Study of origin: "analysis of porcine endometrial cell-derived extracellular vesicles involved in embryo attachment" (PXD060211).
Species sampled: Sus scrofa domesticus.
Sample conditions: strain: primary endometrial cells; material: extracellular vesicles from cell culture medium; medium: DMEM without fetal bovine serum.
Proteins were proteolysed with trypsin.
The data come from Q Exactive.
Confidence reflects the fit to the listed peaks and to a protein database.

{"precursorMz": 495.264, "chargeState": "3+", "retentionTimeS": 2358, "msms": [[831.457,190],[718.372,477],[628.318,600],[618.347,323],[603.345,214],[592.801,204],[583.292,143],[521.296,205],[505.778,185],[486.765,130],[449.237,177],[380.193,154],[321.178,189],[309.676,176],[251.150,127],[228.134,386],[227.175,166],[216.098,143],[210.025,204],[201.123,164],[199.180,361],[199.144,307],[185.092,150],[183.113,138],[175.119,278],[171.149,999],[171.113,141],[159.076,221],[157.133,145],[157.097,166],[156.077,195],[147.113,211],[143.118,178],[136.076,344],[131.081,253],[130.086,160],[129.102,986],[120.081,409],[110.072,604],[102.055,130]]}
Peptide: ELHLSGQTPSISSK
Conf.: highly likely
Lower-ranked matches: none in contention
Modifications: none
Formula: C63H106N18O23
Calculated monoisotopic mass: 1482.7678 Da
Share of listed intensity explained: 29%
Bonds covered: 5 of 13
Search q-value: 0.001
Stretches of unproven order: E1-H3, L4-T8, S10-I11
Assignments:
- 102.055: a1
- 110.072: immonium H
- 129.102: y1-H2O
- 130.086: y1-NH3
- 147.113: y1
- 309.676: y6++
- 321.178: y3
- 380.193: b3
- 521.296: y5
- 618.347: y6